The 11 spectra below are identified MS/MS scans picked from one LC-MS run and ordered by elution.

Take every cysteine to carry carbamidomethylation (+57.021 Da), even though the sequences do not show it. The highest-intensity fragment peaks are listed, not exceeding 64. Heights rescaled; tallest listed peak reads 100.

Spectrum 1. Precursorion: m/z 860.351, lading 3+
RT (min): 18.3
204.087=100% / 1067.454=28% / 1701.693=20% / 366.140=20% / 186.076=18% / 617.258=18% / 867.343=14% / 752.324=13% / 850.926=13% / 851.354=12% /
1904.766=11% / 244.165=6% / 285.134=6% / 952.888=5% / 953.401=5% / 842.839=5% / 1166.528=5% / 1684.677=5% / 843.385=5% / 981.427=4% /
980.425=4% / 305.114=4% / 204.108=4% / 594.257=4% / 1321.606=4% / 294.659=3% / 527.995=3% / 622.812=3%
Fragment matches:
594.257	y5
752.324	y7
867.343	y8
980.425	y9
1067.454	y10
1166.528	y11
186.076	ox HexNAc-H2O
204.087	ox HexNAc
366.140	ox HexHexNAc
851.354	Y0++
952.888	Y1++
1701.693	Y0
1904.766	Y1
981.427	y9 iso1
Shortlist:
  SNSSCVSLDGTCEGTK plus an N-glycan near 876 Da; its composition is open, taking the precursor as the M+1 isotope peak	0.90
Precursor neutral mass: 2578.031 Da

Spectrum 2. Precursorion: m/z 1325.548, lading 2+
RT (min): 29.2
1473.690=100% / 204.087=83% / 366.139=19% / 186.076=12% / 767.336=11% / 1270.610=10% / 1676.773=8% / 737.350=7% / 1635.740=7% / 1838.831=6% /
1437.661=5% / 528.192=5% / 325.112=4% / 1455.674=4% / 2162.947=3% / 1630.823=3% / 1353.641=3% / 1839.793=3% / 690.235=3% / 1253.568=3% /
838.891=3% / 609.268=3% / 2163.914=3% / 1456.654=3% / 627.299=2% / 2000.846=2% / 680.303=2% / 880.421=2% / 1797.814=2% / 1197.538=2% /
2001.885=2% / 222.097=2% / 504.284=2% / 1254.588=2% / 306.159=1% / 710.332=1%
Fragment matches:
306.159	y2
609.268	y5
680.303	y6
767.336	y7
880.421	y8
504.284	b4
186.076	ox HexNAc-H2O
204.087	ox HexNAc
366.139	ox HexHexNAc
528.192	ox Hex2HexNAc
737.350	Y1++
838.891	Y2++
1270.610	Y0
1473.690	Y1
1676.773	Y2
1838.831	Y3
2162.947	Y5
Shortlist:
  YLN(+1378.48)ISASSEMR at M+1	0.90
Formula: C105H173N17O59S
Protein's organism: Psylliodes chrysocephalus
Precursor neutral mass: 2649.081 Da (M+1 peak)
Residues whose order the peaks leave open: Y1-N3, S7-E9, M10-R11

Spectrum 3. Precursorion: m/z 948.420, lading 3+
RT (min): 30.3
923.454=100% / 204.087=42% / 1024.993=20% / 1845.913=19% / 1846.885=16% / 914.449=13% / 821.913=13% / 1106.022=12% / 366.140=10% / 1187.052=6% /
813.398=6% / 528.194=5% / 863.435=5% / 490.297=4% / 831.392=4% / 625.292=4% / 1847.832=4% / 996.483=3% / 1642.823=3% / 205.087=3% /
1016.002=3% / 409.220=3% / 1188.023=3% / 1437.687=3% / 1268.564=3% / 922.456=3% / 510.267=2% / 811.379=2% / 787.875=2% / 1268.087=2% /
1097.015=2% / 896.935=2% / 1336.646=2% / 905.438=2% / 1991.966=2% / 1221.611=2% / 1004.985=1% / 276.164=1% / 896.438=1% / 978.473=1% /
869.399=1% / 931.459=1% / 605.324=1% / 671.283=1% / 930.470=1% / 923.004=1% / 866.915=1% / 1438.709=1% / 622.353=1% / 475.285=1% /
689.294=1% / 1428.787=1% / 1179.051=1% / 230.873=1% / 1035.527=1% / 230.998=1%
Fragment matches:
276.164	y2
490.297	y4
605.324	y5
409.220	b4
510.267	b5
625.292	b6
811.379	b7
204.087	ox HexNAc
366.140	ox HexHexNAc
528.194	ox Hex2HexNAc
821.913	Y0++
923.454	Y1++
996.483	Y1+Fuc++
1024.993	Y2++
1106.022	Y3++
1187.052	Y4++
1268.087	Y5++
1642.823	Y0
1845.913	Y1
1991.966	Y1+Fuc
205.087	ox HexNAc iso1
Shortlist:
  LASHTDWIN(+1200.43)DTITR	0.90
Formula: C117H187N23O58
Protein's organism: Psylliodes chrysocephalus
Precursor neutral mass: 2842.238 Da
Residues whose order the peaks leave open: L1-H4, I8-N9, T11-I12, T13-R14

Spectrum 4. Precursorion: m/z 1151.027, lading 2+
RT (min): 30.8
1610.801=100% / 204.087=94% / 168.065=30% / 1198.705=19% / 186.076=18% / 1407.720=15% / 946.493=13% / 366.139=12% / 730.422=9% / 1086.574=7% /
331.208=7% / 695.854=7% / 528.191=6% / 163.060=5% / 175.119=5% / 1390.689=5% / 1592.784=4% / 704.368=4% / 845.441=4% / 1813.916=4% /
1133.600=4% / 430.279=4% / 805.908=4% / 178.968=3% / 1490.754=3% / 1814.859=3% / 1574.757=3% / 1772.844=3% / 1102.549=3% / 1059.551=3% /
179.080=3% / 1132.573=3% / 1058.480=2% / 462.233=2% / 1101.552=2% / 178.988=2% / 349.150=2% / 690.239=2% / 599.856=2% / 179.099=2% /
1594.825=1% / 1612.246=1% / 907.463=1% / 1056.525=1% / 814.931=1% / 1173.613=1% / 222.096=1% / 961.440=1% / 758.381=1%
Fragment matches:
175.119	y1
331.208	y3
430.279	y4
730.422	y7
845.441	y8
946.493	y9
1173.613	y11
349.150	b3
462.233	b4
168.065	ox HexNAc-2H2O
186.076	ox HexNAc-H2O
204.087	ox HexNAc
366.139	ox HexHexNAc
528.191	ox Hex2HexNAc
704.368	Y0++
805.908	Y1++
1407.720	Y0
1610.801	Y1
Shortlist:
  YAN(+892.32)ITDNSVVGVR at M+1	0.90
Formula: C94H154N20O46
Protein's organism: Psylliodes chrysocephalus
Precursor neutral mass: 2300.039 Da (M+1 peak)
Residues whose order the peaks leave open: Y1-A2, N7-V9, G11-V12

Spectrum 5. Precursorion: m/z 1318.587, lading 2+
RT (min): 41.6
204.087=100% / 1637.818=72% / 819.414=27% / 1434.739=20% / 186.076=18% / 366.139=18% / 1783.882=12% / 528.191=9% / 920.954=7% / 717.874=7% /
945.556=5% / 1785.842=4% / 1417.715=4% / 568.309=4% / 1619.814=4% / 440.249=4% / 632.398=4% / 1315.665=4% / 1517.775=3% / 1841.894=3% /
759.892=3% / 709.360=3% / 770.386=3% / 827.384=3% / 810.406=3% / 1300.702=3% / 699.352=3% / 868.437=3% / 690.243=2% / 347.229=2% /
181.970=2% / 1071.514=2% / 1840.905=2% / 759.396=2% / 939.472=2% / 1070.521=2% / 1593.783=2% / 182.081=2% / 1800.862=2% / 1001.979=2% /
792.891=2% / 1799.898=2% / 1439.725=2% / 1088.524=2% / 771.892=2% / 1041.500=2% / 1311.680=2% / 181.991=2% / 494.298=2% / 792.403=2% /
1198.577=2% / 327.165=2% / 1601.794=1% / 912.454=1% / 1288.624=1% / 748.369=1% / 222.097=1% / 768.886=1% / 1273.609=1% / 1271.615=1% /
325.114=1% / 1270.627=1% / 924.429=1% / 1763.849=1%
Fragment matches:
347.229	y3
494.298	y4
327.165	b3
440.249	b4
568.309	b5
699.352	b6
770.386	b7
1088.524	b10
1288.624	b12
1315.665	y12-H2O
924.429	b9-NH3
1070.521	b10-H2O
1071.514	b10-NH3
1270.627	b12-H2O
1271.615	b12-NH3
186.076	ox HexNAc-H2O
204.087	ox HexNAc
366.139	ox HexHexNAc
528.191	ox Hex2HexNAc
717.874	Y0++
819.414	Y1++
920.954	Y2++
1001.979	Y3++
1434.739	Y0
1637.818	Y1
1783.882	Y1+Fuc
1840.905	Y2
1841.894	Y2 iso1
Shortlist:
  TPQLQMAGN(+1200.43)FSIK at M+1	0.90
Formula: C109H179N19O53S
Protein's organism: Psylliodes chrysocephalus
Precursor neutral mass: 2635.159 Da (M+1 peak)
Residues whose order the peaks leave open: T1-Q3, G8-N9, S11-I12

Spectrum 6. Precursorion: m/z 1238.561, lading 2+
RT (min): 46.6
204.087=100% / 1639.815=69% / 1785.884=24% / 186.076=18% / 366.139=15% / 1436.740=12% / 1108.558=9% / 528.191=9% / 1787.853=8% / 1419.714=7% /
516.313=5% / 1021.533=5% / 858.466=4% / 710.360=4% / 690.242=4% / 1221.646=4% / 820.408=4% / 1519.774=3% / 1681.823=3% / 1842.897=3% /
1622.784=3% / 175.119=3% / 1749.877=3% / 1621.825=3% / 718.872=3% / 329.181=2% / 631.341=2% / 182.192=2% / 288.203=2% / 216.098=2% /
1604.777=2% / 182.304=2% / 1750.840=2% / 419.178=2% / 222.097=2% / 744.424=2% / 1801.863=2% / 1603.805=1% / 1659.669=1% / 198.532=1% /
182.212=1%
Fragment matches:
175.119	y1
288.203	y2
516.313	y4
631.341	y5
744.424	y6
858.466	y7
1021.533	y8
1108.558	y9
1221.646	y10
216.098	b2
329.181	b3
186.076	ox HexNAc-H2O
204.087	ox HexNAc
366.139	ox HexHexNAc
528.191	ox Hex2HexNAc
718.872	Y0++
820.408	Y1++
1436.740	Y0
1639.815	Y1
1785.884	Y1+Fuc
1842.897	Y2
Shortlist:
  TN(+1038.38)ISYNLDEVIR at M+1	0.90
Formula: C102H167N19O51
Protein's organism: Psylliodes chrysocephalus
Precursor neutral mass: 2475.107 Da (M+1 peak)
Residues whose order the peaks leave open: T1-N2, E9-V10

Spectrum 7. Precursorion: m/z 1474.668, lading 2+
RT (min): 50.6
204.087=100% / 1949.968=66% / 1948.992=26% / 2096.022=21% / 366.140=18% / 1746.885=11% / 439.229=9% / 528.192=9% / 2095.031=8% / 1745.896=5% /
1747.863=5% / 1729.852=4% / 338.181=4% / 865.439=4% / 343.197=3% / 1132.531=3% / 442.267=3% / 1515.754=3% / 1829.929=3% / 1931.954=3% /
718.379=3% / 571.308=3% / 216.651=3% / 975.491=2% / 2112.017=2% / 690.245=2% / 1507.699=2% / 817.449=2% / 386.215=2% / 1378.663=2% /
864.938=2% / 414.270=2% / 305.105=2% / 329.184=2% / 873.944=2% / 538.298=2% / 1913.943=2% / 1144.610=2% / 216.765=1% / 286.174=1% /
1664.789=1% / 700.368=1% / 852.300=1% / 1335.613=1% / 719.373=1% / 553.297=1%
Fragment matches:
338.181	y2
439.229	y3
538.298	y4
286.174	b3
343.197	b4
442.267	b5
571.308	b6
718.379	b7
817.449	b8
553.297	b6-H2O
700.368	b7-H2O
414.270	a5
204.087	ox HexNAc
366.140	ox HexHexNAc
528.192	ox Hex2HexNAc
1745.896	Y0
1948.992	Y1
2095.031	Y1+Fuc
1746.885	Y0 iso1
2096.022	Y1+Fuc iso1
Shortlist:
  TAIGVEFVYNN(+1200.43)VTYR at M+2	0.90
Formula: C126H196N22O58
Protein's organism: Psylliodes chrysocephalus
Precursor neutral mass: 2947.321 Da (M+2 peak)
Residues whose order the peaks leave open: T1-I3, Y9-N11, Y14-R15

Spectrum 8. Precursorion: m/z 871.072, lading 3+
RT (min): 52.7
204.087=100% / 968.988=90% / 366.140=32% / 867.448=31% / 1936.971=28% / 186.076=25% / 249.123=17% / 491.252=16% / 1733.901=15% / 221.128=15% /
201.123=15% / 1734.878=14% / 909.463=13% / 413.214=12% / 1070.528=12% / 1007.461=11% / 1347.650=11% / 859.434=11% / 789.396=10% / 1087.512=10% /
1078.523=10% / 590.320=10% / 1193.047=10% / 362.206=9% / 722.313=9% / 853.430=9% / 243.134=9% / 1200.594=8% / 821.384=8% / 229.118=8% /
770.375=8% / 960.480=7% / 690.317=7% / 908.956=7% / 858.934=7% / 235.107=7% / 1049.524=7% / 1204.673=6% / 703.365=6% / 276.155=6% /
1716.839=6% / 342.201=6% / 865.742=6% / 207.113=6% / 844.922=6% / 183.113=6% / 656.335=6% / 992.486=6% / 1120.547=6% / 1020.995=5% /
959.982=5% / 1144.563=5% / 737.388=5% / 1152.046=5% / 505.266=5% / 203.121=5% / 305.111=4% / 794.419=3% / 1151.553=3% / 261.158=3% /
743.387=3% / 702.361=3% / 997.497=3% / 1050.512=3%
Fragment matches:
276.155	y2
413.214	y3
207.113	y3++
656.335	y6
770.375	y7
997.497	y9
1144.563	y10
743.387	y13++
249.123	b2
362.206	b3
491.252	b4
590.320	b5
737.388	b6
221.128	a2
186.076	ox HexNAc-H2O
204.087	ox HexNAc
366.140	ox HexHexNAc
867.448	Y0++
968.988	Y1++
1070.528	Y2++
1151.553	Y3++
1733.901	Y0
1936.971	Y1
201.123	internal EV-CO
229.118	internal EV
243.134	internal LE
261.158	internal FL
342.201	internal LEV
1152.046	Y3++ iso1
Shortlist:
  TFLEVFLNNSGVHEK plus an N-glycan near 876 Da; its composition is open, taking the precursor as the M+1 isotope peak	0.90
Precursor neutral mass: 2610.194 Da

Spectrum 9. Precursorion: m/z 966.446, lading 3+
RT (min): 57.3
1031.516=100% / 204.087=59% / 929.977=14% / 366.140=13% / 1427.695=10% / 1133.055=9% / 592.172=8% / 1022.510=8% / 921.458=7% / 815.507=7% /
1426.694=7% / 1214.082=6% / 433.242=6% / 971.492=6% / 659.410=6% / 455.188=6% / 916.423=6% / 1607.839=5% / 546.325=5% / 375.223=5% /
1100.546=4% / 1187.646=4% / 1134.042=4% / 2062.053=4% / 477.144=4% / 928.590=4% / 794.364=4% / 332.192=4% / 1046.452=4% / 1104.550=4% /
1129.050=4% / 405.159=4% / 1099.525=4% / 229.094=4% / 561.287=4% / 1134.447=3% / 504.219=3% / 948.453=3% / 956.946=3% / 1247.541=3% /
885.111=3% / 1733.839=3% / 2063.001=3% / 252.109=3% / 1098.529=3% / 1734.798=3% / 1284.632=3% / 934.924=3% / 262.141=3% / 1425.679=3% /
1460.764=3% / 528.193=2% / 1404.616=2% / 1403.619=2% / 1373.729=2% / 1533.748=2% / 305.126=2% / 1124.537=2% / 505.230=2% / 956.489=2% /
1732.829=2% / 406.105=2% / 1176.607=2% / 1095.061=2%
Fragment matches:
332.192	y3
433.242	y4
546.325	y5
659.410	y6
815.507	y8
928.590	y9
1187.646	y12
1373.729	y13
1460.764	y14
1607.839	y15
252.109	b2
1426.694	b13
204.087	ox HexNAc
366.140	ox HexHexNAc
528.193	ox Hex2HexNAc
929.977	Y0++
1031.516	Y1++
1104.550	Y1+Fuc++
1133.055	Y2++
1214.082	Y3++
2062.053	Y1
1427.695	b13 iso1
Shortlist:
  HN(+1038.38)FSWSGDIGVLLTNAK	0.90
Formula: C124H193N25O54
Protein's organism: Psylliodes chrysocephalus
Precursor neutral mass: 2896.316 Da
Residues whose order the peaks leave open: H1-N2, S6-D8, G10-V11, N15-K17

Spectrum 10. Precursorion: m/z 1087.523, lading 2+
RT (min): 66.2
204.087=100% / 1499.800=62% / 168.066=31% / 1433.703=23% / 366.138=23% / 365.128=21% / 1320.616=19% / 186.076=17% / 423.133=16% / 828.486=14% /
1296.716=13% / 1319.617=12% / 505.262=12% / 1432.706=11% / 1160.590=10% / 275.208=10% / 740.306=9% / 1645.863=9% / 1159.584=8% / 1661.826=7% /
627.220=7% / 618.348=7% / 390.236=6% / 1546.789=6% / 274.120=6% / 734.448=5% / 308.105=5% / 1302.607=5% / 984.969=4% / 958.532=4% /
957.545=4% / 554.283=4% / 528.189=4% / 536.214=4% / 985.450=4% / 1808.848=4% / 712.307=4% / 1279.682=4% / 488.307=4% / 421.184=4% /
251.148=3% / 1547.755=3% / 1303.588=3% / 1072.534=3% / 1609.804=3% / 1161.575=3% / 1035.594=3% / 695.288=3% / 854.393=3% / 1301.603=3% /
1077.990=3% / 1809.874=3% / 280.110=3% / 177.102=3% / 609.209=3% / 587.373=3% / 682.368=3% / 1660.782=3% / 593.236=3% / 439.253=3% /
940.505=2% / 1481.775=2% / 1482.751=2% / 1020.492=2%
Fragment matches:
488.307	y4
587.373	y5
734.448	y6
1035.594	y9
1020.492	b9-NH3
168.066	ox HexNAc-2H2O
186.076	ox HexNAc-H2O
204.087	ox HexNAc
366.138	ox HexHexNAc
528.189	ox Hex2HexNAc
1296.716	Y0
1499.800	Y1
1645.863	Y1+Fuc
Shortlist:
  FN(+876.32)STLFVDIIK at M+1	0.90
Formula: C96H153N15O41
Protein's organism: Psylliodes chrysocephalus
Precursor neutral mass: 2173.031 Da (M+1 peak)
Residues whose order the peaks leave open: F1-N2, S3-L5, D8-K11

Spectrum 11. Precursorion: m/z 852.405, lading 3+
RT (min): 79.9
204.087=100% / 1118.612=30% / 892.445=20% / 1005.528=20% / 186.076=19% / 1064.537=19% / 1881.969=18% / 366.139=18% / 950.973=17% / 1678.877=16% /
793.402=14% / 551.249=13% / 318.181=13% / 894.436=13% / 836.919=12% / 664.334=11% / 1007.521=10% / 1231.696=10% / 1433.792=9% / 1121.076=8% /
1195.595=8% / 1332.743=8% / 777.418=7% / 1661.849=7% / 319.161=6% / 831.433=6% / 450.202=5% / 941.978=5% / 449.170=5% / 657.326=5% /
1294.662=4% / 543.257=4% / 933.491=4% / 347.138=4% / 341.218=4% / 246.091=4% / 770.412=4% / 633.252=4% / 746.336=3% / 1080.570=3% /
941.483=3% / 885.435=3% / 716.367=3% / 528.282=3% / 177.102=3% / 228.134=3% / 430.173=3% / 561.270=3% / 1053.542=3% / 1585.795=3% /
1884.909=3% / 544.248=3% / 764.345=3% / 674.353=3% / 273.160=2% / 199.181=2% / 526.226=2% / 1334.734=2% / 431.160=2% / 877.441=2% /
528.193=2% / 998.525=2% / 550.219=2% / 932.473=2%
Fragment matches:
319.161	y3
450.202	y4
551.249	y5
664.334	y6
777.418	y7
892.445	y8
1005.528	y9
1118.612	y10
1231.696	y11
1332.743	y12
1433.792	y13
246.091	b2
347.138	b3
561.270	b5
674.353	b6
430.173	b4-H2O
431.160	b4-NH3
543.257	b5-H2O
544.248	b5-NH3
657.326	b6-NH3
770.412	b7-NH3
885.435	b8-NH3
998.525	b9-NH3
186.076	ox HexNAc-H2O
204.087	ox HexNAc
366.139	ox HexHexNAc
528.193	ox Hex2HexNAc
941.483	Y1++
1678.877	Y0
1881.969	Y1
941.978	Y1++ iso1
Shortlist:
  MNTTILLDIITMGDK carrying about 876 Da of N-glycan of unsettled composition	0.90
Precursor neutral mass: 2554.193 Da

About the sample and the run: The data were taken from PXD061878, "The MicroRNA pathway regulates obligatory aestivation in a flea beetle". Material from Psylliodes chrysocephalus was analysed. Cleavage enzyme: trypsin. Spectra from Q Exactive, fragmentation method HCD.